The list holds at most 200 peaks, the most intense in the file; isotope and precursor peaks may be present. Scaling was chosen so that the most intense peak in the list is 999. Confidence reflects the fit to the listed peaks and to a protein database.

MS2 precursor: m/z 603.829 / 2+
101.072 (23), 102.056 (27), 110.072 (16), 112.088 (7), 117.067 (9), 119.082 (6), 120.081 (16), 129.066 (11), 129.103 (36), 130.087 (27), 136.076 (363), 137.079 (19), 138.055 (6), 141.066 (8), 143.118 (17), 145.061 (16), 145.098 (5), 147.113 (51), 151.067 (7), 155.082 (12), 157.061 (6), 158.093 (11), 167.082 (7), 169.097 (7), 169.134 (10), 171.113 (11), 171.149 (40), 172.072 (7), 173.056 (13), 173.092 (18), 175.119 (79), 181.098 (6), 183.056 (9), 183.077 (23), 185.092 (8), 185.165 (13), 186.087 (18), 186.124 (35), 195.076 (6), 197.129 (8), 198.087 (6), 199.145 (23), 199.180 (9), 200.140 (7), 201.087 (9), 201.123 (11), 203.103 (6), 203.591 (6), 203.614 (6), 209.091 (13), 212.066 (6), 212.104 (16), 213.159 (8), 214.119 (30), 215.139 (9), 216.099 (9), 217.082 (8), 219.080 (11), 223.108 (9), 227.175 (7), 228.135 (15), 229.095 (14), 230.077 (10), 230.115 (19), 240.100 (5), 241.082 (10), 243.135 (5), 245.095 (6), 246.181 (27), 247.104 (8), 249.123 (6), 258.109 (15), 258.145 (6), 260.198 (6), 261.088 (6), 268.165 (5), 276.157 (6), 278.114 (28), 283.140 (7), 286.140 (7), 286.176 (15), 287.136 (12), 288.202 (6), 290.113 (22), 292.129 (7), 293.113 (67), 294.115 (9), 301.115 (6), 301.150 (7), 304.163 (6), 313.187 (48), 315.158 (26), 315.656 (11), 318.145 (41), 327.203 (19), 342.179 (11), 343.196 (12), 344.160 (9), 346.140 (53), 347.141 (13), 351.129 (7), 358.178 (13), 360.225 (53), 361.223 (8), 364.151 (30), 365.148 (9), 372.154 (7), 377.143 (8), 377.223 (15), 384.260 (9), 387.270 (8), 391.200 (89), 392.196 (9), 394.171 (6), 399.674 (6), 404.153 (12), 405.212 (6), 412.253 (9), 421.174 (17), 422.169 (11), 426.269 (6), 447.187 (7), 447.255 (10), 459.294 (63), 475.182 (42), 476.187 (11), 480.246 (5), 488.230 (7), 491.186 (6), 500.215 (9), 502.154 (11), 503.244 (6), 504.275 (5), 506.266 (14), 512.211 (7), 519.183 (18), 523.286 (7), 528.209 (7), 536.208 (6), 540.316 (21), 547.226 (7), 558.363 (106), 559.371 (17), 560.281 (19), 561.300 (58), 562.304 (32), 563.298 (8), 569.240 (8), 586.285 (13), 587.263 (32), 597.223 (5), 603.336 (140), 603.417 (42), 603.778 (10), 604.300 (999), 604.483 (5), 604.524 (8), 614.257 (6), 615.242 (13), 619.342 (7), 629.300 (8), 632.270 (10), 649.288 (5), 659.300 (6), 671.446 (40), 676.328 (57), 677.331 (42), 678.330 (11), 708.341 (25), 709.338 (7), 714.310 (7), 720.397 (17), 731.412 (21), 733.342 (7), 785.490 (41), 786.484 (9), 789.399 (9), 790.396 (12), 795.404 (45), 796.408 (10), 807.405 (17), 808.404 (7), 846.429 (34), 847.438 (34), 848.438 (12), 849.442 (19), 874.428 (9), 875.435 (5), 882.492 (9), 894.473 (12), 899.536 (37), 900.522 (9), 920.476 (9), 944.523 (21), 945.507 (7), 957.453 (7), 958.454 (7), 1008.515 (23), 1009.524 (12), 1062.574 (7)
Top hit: GSYNNIVVNVK
Probability correct: 99%
Alternative assignments: n/a
PTMs: none | Molecular formula: C53H87N15O17 | Monoisotopic mass: 1205.6404 Da | Bonds covered: 9 of 10
Interpreted peaks:
Imm-Y 136.076
y5+ 558.363
y4+ 459.294
y3+ 360.225
y1+ 147.113
int VVN 313.187
y7+ 785.490
y6+ 671.446
y8+ 899.536
y1-H2O+ 129.103
b8+ 847.438
y2+ 246.181
y1-NH3+ 130.087
b3-H2O+ 290.113
Imm-Y iso1 137.079
int NIV 327.203
b5-NH3+ 519.183
y5+ iso1 559.371
b2+ 145.061
b4-H2O+ 404.153
b8+ iso1 848.438
y3-NH3+ 343.196
int NNI 342.179
b4+ 422.169
b6-NH3+ 632.270
a2+ 117.067
int SYN 365.148
y9-NH3++ 523.286
a4+ 394.171
int NIVV 426.269
b5+ 536.208

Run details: The sample was obtained from Homo sapiens. Sample conditions: run type: pooled QC; method: Q Exactive HF-X, label-free data-dependent acquisition, unfractionated. Protease: trypsin. Fragment ions were generated by HCD.